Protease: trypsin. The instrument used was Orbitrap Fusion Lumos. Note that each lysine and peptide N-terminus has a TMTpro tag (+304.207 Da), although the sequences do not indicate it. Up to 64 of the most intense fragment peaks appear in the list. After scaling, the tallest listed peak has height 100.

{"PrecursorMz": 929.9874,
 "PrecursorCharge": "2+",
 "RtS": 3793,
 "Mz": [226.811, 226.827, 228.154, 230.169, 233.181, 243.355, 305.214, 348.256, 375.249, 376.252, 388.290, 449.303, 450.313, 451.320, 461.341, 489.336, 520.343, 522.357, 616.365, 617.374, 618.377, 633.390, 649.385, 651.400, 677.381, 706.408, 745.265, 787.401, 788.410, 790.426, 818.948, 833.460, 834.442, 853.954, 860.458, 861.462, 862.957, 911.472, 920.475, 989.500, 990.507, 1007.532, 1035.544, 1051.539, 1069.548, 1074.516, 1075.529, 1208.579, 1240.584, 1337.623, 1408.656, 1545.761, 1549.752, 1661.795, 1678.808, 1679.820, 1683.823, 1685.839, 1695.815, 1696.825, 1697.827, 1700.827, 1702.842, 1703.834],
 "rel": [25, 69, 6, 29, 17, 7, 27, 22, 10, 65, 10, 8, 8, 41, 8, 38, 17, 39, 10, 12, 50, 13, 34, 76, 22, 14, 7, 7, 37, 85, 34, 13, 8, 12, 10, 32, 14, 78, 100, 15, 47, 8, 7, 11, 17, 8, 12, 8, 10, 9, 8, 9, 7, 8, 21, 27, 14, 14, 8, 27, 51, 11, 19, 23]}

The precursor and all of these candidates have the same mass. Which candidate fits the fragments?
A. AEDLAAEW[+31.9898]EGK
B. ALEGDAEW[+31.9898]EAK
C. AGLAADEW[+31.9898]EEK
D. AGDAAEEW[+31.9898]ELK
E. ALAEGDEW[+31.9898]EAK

Candidate B. Matched fragment ions of the b and y series: 3 for A, 13 for B, 3 for C, 3 for D and 10 for E.

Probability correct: 90%
Matched peaks:
451.320	y1
522.357	y2
651.400	y3
1069.548	y6
376.252	b1
489.336	b2
618.377	b3
790.426	b5
861.462	b6
990.507	b7
1208.579	b8
1337.623	b9
1408.656	b10
633.390	y3-H2O
1051.539	y6-H2O
348.256	a1
461.341	a2
305.214	cleaved tag